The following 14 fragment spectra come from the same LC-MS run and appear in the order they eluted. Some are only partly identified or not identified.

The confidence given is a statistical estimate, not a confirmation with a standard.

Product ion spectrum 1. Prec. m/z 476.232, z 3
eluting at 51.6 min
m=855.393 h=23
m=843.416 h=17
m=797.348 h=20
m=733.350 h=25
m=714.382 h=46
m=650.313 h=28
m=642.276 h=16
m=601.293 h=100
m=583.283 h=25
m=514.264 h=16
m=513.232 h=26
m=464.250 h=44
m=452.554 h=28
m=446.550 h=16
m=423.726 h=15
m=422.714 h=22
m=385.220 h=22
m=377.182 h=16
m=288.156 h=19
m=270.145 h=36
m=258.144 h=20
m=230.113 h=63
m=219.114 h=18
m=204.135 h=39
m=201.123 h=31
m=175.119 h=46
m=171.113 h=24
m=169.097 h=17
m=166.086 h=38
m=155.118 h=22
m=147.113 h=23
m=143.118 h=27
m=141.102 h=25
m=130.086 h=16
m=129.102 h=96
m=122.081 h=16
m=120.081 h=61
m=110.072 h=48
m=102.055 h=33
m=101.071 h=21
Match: APQSQ[+0.9840]AEISEHTK
Chance of being right: 60%
Alternatives: APQ[+0.9840]SQAEISEHTK, 35%
Assigned peaks (first sequence): imm(Q) 101.071; imm(E) 102.055; imm(H) 110.072; y1-H2O 129.102; y1-NH3 130.086; a2 141.102; y1 147.113; b2 169.097; y3 385.220; y12³⁺ 452.554; b5 513.232; y4 514.264; y5-H2O 583.283; y5 601.293; internal PQSQ[+0.9840]AE 642.276; y6 714.382; y7 843.416

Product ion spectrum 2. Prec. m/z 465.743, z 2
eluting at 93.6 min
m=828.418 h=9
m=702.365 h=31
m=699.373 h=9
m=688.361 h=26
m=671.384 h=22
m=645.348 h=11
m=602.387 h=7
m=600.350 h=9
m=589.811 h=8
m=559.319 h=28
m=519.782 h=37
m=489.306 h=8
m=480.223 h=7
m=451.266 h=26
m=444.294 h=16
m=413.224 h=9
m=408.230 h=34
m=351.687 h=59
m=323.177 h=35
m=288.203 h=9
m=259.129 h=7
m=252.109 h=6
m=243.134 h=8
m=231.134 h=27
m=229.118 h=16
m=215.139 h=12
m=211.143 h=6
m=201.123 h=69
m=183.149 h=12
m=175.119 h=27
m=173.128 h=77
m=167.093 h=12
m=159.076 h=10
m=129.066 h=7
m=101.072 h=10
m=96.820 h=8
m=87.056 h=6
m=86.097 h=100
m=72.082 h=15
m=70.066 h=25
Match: DLGH[+57.0215]YLR
Chance of being right: 90%
Assigned peaks: imm(L/I) 86.097; y1 175.119; a2 201.123; b2 229.118; internal GH[+57.0215] 252.109; y2 288.203; y4²⁺ 323.177; y5²⁺ 351.687; y6²⁺ 408.230; y3 451.266; b4 480.223; y4 645.348; y5 702.365

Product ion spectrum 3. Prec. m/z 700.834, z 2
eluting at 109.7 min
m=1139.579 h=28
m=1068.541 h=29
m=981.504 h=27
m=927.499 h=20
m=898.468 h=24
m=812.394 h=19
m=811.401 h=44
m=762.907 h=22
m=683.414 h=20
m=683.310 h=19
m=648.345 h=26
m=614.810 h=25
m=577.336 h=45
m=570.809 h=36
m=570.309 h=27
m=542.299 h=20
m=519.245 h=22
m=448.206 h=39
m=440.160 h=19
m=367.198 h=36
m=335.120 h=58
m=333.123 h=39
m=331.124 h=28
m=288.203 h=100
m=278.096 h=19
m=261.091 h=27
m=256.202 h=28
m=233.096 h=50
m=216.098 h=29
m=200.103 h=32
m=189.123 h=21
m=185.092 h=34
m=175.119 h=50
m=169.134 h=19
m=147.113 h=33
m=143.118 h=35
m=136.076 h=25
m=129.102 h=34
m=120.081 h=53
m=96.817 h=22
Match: EMASGLSM[+15.9949]PIGYK isolated at M+1
Chance of being right: 99%
Assigned peaks: y1-H2O 129.102; imm(Y) 136.076; y1 147.113; internal ASG 216.098; a2 233.096; b2 261.091; y3 367.198; y5 577.336; y7 811.401; y9 981.504; y10 1068.541; y11 1139.579

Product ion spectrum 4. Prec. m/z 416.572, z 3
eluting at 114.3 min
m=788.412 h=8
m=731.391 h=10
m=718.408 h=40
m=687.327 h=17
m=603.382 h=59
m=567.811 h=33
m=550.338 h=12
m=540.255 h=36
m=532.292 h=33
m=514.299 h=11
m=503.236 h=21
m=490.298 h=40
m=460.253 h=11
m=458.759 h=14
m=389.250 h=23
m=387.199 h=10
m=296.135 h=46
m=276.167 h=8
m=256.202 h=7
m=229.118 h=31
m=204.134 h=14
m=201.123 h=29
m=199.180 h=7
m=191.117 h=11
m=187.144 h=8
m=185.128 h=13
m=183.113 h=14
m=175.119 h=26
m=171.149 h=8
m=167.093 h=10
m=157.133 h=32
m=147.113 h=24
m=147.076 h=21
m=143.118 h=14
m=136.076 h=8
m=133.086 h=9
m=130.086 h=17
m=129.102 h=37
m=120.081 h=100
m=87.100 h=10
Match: LAFK[+57.0215]DNELIK
Chance of being right: 35%
Alternatives: LAFKDNE[+57.0215]LIK, 20%; LAFKD[+57.0215]NELIK, 15%
Assigned peaks (first sequence): imm(F) 120.081; y1-H2O 129.102; y1-NH3 130.086; y1 147.113; a2 157.133; b2 185.128; y3²⁺ 187.144; y7²⁺ 458.759; y8²⁺ 532.292; y9²⁺ 567.811; y6 731.391

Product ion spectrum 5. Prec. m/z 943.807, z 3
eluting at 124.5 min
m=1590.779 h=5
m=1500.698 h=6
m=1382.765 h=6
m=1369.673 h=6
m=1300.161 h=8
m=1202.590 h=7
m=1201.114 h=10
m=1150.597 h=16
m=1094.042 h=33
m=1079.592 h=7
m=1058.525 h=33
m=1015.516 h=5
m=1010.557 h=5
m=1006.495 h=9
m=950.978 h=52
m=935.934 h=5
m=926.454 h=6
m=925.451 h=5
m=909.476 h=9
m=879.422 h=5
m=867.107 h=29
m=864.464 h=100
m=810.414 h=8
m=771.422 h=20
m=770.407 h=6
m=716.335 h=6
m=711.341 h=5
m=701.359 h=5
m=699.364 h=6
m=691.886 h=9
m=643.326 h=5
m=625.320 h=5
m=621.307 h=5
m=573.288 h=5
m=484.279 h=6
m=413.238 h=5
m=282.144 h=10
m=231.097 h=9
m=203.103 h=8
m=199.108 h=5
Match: no confident match

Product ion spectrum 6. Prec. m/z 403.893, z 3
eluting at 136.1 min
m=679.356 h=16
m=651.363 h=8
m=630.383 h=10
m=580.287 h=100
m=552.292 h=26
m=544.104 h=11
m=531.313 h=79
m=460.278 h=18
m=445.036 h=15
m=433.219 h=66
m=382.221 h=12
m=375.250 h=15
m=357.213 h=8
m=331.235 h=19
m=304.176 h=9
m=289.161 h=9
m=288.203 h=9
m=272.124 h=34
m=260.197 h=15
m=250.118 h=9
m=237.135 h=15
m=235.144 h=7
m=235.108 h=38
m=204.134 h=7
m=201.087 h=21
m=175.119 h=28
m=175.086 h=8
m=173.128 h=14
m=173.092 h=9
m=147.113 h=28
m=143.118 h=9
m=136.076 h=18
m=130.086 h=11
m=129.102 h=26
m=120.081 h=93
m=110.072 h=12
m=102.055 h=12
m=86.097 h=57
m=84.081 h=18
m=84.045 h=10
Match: RFEFVAEAIK
Chance of being right: 99%
Assigned peaks: imm(E-H2O) 84.045; imm(K-NH3) 84.081; imm(L/I) 86.097; imm(E) 102.055; imm(F) 120.081; y1-H2O 129.102; y1-NH3 130.086; y1 147.113; internal AE-CO 173.092; internal AE 201.087; y2 260.197; internal AEA 272.124; b2 304.176; y3 331.235; b3 433.219; y4 460.278; y5 531.313; a4 552.292; b4 580.287; y6 630.383; a5 651.363; b5 679.356

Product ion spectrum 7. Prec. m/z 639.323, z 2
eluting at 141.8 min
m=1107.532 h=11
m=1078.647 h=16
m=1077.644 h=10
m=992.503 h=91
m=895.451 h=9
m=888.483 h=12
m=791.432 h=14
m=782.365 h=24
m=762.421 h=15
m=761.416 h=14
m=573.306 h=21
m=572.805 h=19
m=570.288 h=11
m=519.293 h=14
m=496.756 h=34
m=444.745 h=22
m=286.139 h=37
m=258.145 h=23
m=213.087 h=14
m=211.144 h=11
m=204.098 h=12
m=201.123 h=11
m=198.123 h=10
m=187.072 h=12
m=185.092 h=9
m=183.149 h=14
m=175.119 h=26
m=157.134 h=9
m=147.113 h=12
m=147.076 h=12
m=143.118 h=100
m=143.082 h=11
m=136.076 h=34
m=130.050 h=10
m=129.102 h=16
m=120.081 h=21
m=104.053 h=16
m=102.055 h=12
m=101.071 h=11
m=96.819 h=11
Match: [+57.0215]-IDPLSDELYR
Chance of being right: 85%
Assigned peaks: imm(E) 102.055; imm(Y) 136.076; a1 143.118; y1 175.119; internal PL-CO 183.149; internal DP-CO 185.092; internal LS 201.123; internal PL 211.144; internal DP 213.087; a2 258.145; b2 286.139; y8²⁺ 496.756; y6 782.365; y7 895.451; y8 992.503; y9 1107.532

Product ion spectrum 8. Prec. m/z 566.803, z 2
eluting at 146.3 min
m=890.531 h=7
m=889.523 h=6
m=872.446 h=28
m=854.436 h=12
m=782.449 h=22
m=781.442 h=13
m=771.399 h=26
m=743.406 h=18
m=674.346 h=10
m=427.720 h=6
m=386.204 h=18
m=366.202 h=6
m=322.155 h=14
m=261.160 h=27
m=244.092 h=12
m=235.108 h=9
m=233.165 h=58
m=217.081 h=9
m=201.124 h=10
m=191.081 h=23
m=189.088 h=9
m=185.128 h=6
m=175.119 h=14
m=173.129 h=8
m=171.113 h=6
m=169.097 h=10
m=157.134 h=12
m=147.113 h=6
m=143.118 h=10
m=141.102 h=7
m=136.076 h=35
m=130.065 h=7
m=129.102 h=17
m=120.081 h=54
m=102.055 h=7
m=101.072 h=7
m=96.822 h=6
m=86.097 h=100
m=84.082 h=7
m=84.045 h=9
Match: FITPGDLS[+27.9949]VR
Chance of being right: 35%
Assigned peaks: imm(L/I) 86.097; imm(F) 120.081; y1 175.119; a2 233.165; b2 261.160; y7²⁺ 386.204; y8-H2O²⁺ 427.720; y6 674.346; y7 771.399; y8-H2O 854.436; y8 872.446

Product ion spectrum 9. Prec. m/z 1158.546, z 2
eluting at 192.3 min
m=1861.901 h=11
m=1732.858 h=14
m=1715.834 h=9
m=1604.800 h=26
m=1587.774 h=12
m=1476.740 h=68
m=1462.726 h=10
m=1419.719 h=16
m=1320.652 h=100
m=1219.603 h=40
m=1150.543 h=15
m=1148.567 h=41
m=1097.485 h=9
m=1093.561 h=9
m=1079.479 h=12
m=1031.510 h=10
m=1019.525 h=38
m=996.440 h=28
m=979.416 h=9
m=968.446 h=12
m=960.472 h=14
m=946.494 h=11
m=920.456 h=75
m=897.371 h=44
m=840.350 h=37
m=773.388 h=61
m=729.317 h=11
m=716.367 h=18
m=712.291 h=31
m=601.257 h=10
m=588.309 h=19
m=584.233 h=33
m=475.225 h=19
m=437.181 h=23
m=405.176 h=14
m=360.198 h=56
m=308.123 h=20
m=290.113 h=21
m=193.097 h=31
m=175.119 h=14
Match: [+57.0215]-YSFEQQGVTAEVFGGALDGQR
Chance of being right: 70%
Assigned peaks: y1 175.119; a1 193.097; b2-H2O 290.113; b2 308.123; y3 360.198; internal FEQ 405.176; b3-H2O 437.181; y4 475.225; b4 584.233; y5 588.309; b5 712.291; y7 716.367; y8 773.388; b6 840.350; b7 897.371; y9 920.456; a8 968.446; b8-NH3 979.416; b8 996.440; y10 1019.525; b9-H2O 1079.479; b9 1097.485; y11 1148.567; y12 1219.603; y13 1320.652; y14 1419.719; y15 1476.740; y16-NH3 1587.774; y16 1604.800; y17-NH3 1715.834; y17 1732.858; y18 1861.901

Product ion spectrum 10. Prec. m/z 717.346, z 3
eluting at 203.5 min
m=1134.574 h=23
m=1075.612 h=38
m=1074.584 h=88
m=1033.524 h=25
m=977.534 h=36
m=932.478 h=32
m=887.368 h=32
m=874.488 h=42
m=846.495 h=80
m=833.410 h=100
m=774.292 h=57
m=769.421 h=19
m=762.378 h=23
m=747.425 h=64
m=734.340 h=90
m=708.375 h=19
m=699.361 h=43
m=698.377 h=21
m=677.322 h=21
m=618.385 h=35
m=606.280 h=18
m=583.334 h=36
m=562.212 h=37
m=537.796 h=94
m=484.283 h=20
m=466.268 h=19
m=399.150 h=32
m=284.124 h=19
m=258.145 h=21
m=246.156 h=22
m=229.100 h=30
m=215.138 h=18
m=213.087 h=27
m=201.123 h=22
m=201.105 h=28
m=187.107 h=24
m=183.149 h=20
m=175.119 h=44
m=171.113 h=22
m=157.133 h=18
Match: GMPADDYPDLPMVESGLTLK isolated at M+1
Chance of being right: 90%
Assigned peaks: internal SGL 258.145; internal PAD 284.124; internal PADD 399.150; y10²⁺ 537.796; internal PADDY 562.212; y6 618.385; y7 747.425; y8 846.495; y9 977.534; y10 1074.584

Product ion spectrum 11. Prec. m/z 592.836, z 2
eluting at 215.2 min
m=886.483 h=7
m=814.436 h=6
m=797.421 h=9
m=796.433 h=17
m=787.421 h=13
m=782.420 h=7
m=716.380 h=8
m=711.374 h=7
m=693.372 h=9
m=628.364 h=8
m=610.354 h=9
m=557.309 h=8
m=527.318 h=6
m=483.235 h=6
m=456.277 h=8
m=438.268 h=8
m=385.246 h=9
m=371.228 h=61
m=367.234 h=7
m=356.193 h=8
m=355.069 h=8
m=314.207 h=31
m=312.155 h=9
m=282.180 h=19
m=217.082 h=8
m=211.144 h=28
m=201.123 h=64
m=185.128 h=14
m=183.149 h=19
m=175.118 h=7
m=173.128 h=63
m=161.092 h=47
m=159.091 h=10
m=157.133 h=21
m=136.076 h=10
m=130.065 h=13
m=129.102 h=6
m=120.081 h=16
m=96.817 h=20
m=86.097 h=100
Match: SLLAAATWPLAA
Chance of being right: 99%
Assigned peaks: imm(L/I) 86.097; internal LA-CO 157.133; imm(W) 159.091; y2 161.092; a2 173.128; internal PL-CO 183.149; internal LA 185.128; b2 201.123; internal PL 211.144; internal PLA 282.180; b3 314.207; b4-H2O 367.234; y4 371.228; b4 385.246; b5-H2O 438.268; b5 456.277; b6 527.318; y5 557.309; b7-H2O 610.354; b7 628.364; y7-H2O 711.374; y8-H2O 782.420; b8-H2O 796.433; b8 814.436

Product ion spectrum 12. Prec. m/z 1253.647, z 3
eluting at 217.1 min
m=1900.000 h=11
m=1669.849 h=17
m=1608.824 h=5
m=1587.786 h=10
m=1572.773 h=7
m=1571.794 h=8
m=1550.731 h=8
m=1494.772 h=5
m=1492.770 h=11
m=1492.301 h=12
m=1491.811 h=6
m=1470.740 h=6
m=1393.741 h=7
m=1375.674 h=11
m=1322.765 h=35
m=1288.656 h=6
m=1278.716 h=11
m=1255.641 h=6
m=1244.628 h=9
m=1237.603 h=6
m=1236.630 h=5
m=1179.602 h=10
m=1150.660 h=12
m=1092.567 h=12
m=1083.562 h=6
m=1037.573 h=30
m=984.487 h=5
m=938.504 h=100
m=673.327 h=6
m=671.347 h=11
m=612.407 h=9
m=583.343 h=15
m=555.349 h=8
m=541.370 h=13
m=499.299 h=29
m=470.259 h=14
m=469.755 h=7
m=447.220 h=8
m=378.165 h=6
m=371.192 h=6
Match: LLGEAVPDLTLHTAC[+57.0215]IDESLNTDGAIVPGIGDPVQR isolated at M+2
Chance of being right: 90%
Assigned peaks: internal LGEA 371.192; y9²⁺ 469.755; y9²⁺+i 470.259; y4 499.299; a6 555.349; b6 583.343; y6 671.347; y9 938.504; y10 1037.573; y21²⁺ 1083.562; y11 1150.660; y13 1278.716; y14 1393.741; y30²⁺ 1587.786; y16 1608.824

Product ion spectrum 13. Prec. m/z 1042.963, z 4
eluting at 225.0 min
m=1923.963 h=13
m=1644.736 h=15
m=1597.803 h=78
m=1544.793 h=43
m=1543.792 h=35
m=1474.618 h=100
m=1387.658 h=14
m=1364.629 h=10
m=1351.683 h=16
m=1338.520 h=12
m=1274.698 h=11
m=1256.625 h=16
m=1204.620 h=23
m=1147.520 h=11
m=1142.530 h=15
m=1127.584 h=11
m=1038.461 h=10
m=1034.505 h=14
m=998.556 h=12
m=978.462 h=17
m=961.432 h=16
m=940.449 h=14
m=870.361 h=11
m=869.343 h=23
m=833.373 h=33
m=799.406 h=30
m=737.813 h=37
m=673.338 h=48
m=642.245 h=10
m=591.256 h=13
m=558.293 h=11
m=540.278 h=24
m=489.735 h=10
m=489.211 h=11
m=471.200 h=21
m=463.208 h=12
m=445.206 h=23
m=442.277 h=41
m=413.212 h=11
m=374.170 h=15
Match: VC[+57.0215]SMIYDPAEGDPDSGIVAGTPFEAIPDDWQC[+57.0215]PIC[+57.0215]GAR isolated at M+2
Chance of being right: 60%
Assigned peaks: internal PFE 374.170; internal PFEA 445.206; y4 463.208; internal PFEAI 558.293; b5 591.256; y6 673.338; y12²⁺ 737.813; y7 833.373; b7 869.343; y8 961.432; y9 1147.520; b12 1338.520; y12 1474.618

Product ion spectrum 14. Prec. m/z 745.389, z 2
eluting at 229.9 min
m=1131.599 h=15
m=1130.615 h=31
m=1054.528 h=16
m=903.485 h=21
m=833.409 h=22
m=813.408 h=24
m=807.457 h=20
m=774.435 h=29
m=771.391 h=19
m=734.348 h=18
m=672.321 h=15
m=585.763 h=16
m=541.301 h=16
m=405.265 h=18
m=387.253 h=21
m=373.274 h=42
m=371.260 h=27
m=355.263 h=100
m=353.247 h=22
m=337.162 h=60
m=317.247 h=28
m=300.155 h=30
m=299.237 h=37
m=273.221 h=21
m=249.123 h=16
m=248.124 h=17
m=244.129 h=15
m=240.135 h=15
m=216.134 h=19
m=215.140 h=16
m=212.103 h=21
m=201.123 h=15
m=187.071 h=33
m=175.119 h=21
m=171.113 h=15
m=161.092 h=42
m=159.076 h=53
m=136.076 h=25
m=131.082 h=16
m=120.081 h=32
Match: DAISE[+57.0215]VVSTLVASAA
Chance of being right: 40%
Assigned peaks: a2 159.076; y2 161.092; b2 187.071; y3 248.124; b3 300.155; b6 672.321; b7 771.391

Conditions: The study examines how naturally resistant marine Synechococcus cyanobacteria resist infection by specialist and generalist cyanophages, and whether resistance acts outside the cell (blocking entry) or inside it (arrest during infection). Proteomics was run on cyanobacterial cultures infected with cyanophages, plus an uninfected culture. Recorded for this sample: organism: Synechococcus; treatment: uninfected. The proteins underwent trypsin digestion. Measured on Q Exactive (HCD).